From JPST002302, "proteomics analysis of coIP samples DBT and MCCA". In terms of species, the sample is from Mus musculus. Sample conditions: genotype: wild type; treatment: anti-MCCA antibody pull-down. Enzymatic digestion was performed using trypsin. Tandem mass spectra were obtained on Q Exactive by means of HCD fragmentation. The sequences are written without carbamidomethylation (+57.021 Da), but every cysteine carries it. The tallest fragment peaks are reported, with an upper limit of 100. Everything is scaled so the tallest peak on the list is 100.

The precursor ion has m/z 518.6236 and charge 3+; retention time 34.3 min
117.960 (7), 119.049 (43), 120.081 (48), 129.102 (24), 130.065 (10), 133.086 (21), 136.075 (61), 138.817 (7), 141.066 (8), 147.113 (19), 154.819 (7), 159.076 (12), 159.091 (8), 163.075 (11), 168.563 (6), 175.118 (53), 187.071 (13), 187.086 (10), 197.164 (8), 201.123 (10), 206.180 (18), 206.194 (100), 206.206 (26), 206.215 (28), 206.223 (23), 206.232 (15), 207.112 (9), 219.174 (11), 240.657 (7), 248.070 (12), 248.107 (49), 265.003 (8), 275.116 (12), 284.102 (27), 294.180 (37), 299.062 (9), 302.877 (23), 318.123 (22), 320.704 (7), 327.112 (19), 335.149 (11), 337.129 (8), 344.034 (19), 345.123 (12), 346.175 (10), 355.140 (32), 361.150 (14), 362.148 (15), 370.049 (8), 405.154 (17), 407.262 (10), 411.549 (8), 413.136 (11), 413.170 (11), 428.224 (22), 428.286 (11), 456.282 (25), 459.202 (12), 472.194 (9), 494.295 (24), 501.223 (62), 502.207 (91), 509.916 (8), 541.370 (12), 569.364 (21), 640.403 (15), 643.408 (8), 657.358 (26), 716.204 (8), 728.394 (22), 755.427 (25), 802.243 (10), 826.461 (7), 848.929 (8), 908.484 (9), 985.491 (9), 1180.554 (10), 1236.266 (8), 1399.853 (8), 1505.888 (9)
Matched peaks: 120.081 is Imm-F; 129.102 is y(1)-H2O; 136.075 is Imm-Y; 147.113 is y(1); 294.180 is y(2); 320.704 is b(6)++; 407.262 is y(3); 428.286 is a(4); 456.282 is b(4); 494.295 is y(4); 541.370 is a(5); 569.364 is b(5); 640.403 is b(6); 657.358 is y(5); 728.394 is y(6); 755.427 is b(7); 826.461 is b(8); 985.491 is y(9)
Best candidate: KVDIIADAAYSIFK, 0.99
Mods: none
Molecular formula: C73H116N16O21
Precursor mass error: -0.7 ppm
Share of listed intensity explained: 27%
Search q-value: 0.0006
Residues the ladder does not order: K1-I4